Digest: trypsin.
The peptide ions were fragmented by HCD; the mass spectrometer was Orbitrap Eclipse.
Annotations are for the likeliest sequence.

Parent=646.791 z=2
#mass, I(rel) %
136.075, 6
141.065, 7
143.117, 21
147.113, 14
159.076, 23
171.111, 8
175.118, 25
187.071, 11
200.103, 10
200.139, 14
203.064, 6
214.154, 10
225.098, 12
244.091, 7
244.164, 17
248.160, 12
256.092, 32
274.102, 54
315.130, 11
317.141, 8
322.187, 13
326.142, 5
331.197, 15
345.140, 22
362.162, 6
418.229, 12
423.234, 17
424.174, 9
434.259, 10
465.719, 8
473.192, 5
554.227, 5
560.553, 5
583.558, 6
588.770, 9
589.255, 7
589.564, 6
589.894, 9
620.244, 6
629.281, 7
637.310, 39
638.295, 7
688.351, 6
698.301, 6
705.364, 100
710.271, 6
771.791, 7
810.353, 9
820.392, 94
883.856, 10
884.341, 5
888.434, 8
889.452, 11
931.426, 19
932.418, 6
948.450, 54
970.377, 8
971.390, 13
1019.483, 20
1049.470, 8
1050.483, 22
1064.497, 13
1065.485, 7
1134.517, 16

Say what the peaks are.
b2-H2O 141.065
b2 159.076
y1 175.118
int DA 187.071
int AQ 200.103
int SD 203.064
int QD 244.091
b3-H2O 256.092
b3 274.102
int DAQ 315.130
a4 317.141
y2 322.187
b4 345.140
y3 423.234
y8-H2O²⁺ 465.719
b5 473.192
y6 705.364
y7 820.392
y8-NH3 931.426
y8 948.450
b10 971.390
y9 1019.483
y10 1134.517

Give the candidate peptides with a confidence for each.
ASDAQDGPQTFR (99%)

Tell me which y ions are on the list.
y1, y2, y3, y6, y7, y8, y9 and y10.

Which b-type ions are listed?
b2, b3, b4, b5 and b10.

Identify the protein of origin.
Vacuolar ATPase assembly protein VMA22 (Ccdc115, G3HXE0), residues 71 to 82.